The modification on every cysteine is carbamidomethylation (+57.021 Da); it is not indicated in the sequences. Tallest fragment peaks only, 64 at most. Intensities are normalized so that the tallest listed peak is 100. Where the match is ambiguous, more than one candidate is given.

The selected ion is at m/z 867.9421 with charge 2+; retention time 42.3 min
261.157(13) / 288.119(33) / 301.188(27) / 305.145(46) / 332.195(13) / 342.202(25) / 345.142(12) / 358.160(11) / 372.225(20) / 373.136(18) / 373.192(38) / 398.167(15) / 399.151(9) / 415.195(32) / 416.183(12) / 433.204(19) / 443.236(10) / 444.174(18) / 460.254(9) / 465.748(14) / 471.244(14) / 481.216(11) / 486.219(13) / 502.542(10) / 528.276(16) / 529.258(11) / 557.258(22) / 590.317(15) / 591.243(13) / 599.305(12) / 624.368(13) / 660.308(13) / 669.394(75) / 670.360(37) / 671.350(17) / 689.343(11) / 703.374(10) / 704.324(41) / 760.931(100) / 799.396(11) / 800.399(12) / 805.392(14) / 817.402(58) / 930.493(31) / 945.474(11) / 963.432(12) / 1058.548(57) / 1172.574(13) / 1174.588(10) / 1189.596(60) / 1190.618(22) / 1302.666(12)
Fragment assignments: 305.145 [y3] | 433.204 [y4] | 805.392 [y7] | 342.202 [b3] | 471.244 [b4] | 599.305 [b5] | 817.402 [b7] | 930.493 [b8] | 1058.548 [b9] | 1189.596 [b10] | 1302.666 [b11] | 288.119 [y3-NH3] | 415.195 [y4-H2O] | 416.183 [y4-NH3] | 528.276 [y5-H2O] | 529.258 [y5-NH3] | 660.308 [y6-NH3] | 799.396 [b7-H2O] | 1172.574 [b10-NH3] | 332.195 [int AFL] | 358.160 [int LDE] | 373.136 [int DEQ] | 373.192 [int LQM] | 444.174 [int DEQA] | 460.254 [int QAFL] | 486.219 [int LDEQ]
Candidate: ILDEQAFLQMLQTNA [0.99]
Modifications: none
Formula: C76H123N19O25S
Calculated mass: 1733.8658 Da
Intensity explained: 52%
Backbone bonds with an ion: 9 of 14
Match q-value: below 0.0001
Source protein: DNA ligase (ligA, Q1D0P7)
Protein's organism: Myxococcus xanthus
Measured neutral mass: 1733.870 Da

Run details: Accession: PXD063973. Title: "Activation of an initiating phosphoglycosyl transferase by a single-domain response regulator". The sample was prepared from Myxococcus xanthus DK 1622. Recorded for this sample: strain: DK1622 background; material: cells. The digestion used trypsin. Spectra were recorded on Orbitrap Exploris 480 using HCD fragmentation.